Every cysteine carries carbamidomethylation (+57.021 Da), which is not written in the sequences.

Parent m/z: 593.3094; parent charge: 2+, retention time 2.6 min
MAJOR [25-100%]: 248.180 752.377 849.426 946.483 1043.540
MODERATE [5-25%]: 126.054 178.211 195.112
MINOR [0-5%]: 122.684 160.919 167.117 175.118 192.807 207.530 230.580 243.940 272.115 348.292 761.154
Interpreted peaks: y1 +R (175.118), y6 (752.377), y7 +P (849.426), y8 +P (946.483), y9 +P (1043.540), PP-28 internal (167.117), PP internal (195.112)
Match: AAPPPPTQNHR - 99%
Molecular formula: C51H80N18O15
Error: -0.7 ppm
Explained intensity: 68%
Bond coverage: 5 of 10
Order not shown by the fragments: P6-H10

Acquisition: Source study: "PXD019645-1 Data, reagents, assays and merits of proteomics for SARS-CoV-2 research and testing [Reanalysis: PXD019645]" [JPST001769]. Digestion protease: trypsin. The instrument in this experiment was Orbitrap Fusion Lumos.